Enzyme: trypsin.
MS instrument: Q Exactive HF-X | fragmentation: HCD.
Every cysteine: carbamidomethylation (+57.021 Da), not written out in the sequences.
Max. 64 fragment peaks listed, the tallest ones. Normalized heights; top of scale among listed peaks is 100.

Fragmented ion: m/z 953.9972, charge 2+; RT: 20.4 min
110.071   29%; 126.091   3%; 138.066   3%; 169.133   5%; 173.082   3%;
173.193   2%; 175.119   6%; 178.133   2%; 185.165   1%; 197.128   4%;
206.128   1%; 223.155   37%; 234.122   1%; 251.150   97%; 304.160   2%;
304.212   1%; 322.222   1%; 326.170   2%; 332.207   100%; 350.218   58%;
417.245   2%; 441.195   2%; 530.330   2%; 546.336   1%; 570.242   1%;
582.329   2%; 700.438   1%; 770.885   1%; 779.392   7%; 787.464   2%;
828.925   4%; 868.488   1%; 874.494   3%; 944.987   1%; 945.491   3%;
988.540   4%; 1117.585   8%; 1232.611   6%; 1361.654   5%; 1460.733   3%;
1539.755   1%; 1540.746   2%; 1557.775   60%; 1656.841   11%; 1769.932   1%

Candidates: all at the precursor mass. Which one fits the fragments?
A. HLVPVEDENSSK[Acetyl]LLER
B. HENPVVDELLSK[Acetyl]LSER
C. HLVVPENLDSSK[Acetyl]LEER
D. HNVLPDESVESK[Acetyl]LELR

A fits best.

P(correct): 99%
Peak assignments: {"H immonium": 110.071, "K(ac)-NH3 immonium": 126.091, "int(VP-CO)": 169.133, "y1": 175.119, "int(VP)": 197.128, "a2": 223.155, "b2": 251.150, "y2": 304.160, "a3": 322.222, "int(PVE)": 326.170, "b3-H2O": 332.207, "b3": 350.218, "y3": 417.245, "int(PVED)": 441.195, "y4": 530.330, "b5": 546.336, "int(PVEDE)": 570.242, "y5": 700.438, "y13(2+)": 779.392, "y6": 787.464, "y14(2+)": 828.925, "y7": 874.494, "precursor-H2O(2+)": 944.987, "precursor-NH3(2+)": 945.491, "y8": 988.540, "y9": 1117.585, "y10": 1232.611, "y11": 1361.654, "y12": 1460.733, "y13-H2O": 1539.755, "y13-NH3": 1540.746, "y13": 1557.775, "y14": 1656.841, "y15": 1769.932}